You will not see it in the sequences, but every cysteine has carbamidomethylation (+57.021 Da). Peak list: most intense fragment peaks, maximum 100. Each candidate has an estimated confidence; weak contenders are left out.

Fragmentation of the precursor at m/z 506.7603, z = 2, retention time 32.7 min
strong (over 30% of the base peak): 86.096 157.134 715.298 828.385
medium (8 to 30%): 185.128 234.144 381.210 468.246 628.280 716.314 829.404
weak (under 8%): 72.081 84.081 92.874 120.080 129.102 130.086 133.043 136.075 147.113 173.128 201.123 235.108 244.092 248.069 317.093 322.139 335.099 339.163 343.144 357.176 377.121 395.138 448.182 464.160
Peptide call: AIISCSFSK (0.99)
Chemical formula: C44H73N11O14S | Calculated mass: 1011.5059 Da | Bond coverage: 7 of 8 | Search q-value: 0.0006 | Precursor neutral mass: 1011.506 Da | Order not fixed by the main ion series: A1-I2
Fragment annotation: imm K-NH3 (84.081) | imm L/I (86.096) | imm F (120.080) | y1-H2O (129.102) | y1-NH3 (130.086) | imm C(cam) (133.043) | y1 (147.113) | a2 (157.134) | internal-IS-CO (173.128) | b2 (185.128) | internal-IS (201.123) | y2 (234.144) | internal-SF (235.108) | internal-SC (248.069) | internal-SCS-H2O (317.093) | internal-SFS (322.139) | internal-SCS (335.099) | y3 (381.210) | internal-CSF (395.138) | internal-ISCS (448.182) | y4 (468.246) | y5 (628.280) | y6 (715.298) | y7 (828.385)

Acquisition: The analysed material came from Mus musculus. Sample conditions: material: plasma-derived exosomes; treatment: untreated. Enzyme: trypsin. Instrument of acquisition: Q Exactive.